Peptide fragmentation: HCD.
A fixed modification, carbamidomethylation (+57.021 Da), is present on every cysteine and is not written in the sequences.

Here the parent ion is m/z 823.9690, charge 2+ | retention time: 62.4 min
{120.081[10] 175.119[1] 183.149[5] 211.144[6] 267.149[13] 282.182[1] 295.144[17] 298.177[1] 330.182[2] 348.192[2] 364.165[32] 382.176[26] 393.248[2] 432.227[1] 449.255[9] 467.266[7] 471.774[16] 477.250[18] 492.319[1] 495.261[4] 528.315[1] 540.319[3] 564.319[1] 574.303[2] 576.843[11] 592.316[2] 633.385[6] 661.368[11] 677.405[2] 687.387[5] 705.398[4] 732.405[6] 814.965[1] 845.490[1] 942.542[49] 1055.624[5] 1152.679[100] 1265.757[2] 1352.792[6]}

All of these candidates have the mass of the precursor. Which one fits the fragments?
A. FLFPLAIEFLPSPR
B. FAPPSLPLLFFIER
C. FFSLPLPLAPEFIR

Best fit: C
In terms of matched b and y ions, the counts are 1 for A, 2 for B and 19 for C.

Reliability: 99%
Matched peaks:
y1 175.119
y4 564.319
y5 661.368
y6 732.405
y7 845.490
y8 942.542
y8^2 471.774
y9 1055.624
y9^2 528.315
y10 1152.679
y10^2 576.843
y11 1265.757
y11^2 633.385
y12 1352.792
b2 295.144
b3 382.176
b4 495.261
b5 592.316
b6 705.398
b3-18 364.165
b4-18 477.250
b5-18 574.303
b6-18 687.387
a2 267.149
a4 467.266
a6 677.405
precursor-18^2 814.965
internal LP-28 183.149
internal LP 211.144
internal PLA 282.182
internal SLP 298.177
internal FSL-18 330.182
internal FSL 348.192
internal PLPLA 492.319
imm(F) 120.081